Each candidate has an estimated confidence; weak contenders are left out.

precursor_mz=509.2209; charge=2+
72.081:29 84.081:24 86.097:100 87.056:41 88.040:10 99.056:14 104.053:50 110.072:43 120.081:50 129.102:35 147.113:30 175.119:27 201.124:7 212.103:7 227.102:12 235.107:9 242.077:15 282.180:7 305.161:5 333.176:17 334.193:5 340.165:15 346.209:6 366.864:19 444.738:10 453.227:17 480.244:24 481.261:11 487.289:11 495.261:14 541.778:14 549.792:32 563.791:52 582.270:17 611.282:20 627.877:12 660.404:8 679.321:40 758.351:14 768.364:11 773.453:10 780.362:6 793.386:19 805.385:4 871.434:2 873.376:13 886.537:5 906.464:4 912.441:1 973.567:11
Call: GSDFMFGEK
Conf.: 99%
Share of listed intensity explained: 32% | Cleavages seen: 6 of 8 | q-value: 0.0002 | From protein: RRP12-like protein (Rrp12, Q6P5B0) | Location: 266-274 | Organism: Mus musculus
Peak identities: 147.113 [y1], 333.176 [y3], 480.244 [y4], 611.282 [y5], 758.351 [y6], 873.376 [y7], 129.102 [y1-18], 242.077 [b3-18], 84.081 [immonium K-17], 88.040 [immonium D], 104.053 [immonium M], 120.081 [immonium F]
Looks chimeric with: ARFDRLETHMTPEMFR, 4+, precursor 510.00. Ions: 175.119 [y1], 453.227 [y3], 582.270 [y4], 679.321 [y5], 780.362 [y6]

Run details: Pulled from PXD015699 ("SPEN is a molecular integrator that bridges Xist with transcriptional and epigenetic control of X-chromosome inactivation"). The biological material was derived from Mus musculus. Sample details: material: nuclear extract; extract: GFP-trap immunoprecipitate. The proteins underwent trypsin digestion. Acquired on Q Exactive HF-X with HCD.